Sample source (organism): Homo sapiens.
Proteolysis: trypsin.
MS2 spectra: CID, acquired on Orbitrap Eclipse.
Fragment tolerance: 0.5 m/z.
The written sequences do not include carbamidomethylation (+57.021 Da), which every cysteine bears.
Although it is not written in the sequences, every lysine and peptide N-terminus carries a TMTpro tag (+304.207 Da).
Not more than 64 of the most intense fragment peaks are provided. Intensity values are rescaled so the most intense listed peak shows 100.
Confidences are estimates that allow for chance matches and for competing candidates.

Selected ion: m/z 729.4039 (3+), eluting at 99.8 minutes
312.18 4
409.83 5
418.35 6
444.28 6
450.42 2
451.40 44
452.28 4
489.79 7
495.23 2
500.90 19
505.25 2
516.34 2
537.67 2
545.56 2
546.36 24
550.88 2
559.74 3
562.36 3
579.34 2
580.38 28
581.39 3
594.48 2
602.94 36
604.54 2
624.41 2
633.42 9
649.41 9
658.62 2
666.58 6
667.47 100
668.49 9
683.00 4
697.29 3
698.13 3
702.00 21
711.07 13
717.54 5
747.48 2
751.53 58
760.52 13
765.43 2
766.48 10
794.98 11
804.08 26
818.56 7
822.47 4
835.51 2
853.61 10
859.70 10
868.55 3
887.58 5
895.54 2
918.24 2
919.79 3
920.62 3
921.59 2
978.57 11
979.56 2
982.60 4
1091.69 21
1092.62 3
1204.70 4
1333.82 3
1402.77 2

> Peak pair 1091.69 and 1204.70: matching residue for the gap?
A gap of 113.01 fits leucine or isoleucine (L/I), residue mass 113.08.

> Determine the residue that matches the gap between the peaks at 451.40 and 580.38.
The observed gap, 128.98, agrees with the residue mass of glutamate (E), 129.04.

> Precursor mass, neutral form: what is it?
Computed: 2185.190 Da. Method: (m/z − 1.00728) × 3.

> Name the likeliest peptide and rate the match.
#1 LSQNACILESVSEK (confidence 99%)

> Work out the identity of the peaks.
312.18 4 none
409.83 5 none
418.35 6 b1
444.28 6 none
450.42 2 none
451.40 44 y1
452.28 4 y1 iso1
489.79 7 none
495.23 2 none
500.90 19 none
505.25 2 none
516.34 2 none
537.67 2 none
545.56 2 none
546.36 24 b7^2
550.88 2 none
559.74 3 none
562.36 3 y2-H2O
579.34 2 none
580.38 28 y2
581.39 3 y2 iso1
594.48 2 none
602.94 36 b8^2
604.54 2 none
624.41 2 none
633.42 9 b3
649.41 9 y3-H2O
658.62 2 none
666.58 6 none
667.47 100 y3
668.49 9 y3 iso1
683.00 4 none
697.29 3 none
698.13 3 none
702.00 21 b10-H2O^2
711.07 13 b10^2
717.54 5 none
747.48 2 b4
751.53 58 b11-H2O^2
760.52 13 b11^2
765.43 2 none
766.48 10 y4
794.98 11 b12-H2O^2
804.08 26 b12^2
818.56 7 b5
822.47 4 none
835.51 2 y5-H2O
853.61 10 y5
859.70 10 b13-H2O^2
868.55 3 b13^2
887.58 5 none
895.54 2 none
918.24 2 none
919.79 3 none
920.62 3 none
921.59 2 none
978.57 11 b6
979.56 2 b6 iso1
982.60 4 y6
1091.69 21 b7
1092.62 3 b7 iso1
1204.70 4 b8
1333.82 3 b9
1402.77 2 b10-H2O

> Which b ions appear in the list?
b1, b3, b4, b5, b6, b7, b8, b9, b10, b11, b12 and b13.

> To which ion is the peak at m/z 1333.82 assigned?
The peak at m/z 1333.82 is the ion b9, which here means the first 9 residues (LSQNACILE), charge 1+.

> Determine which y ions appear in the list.
y1, y2, y3, y4, y5 and y6.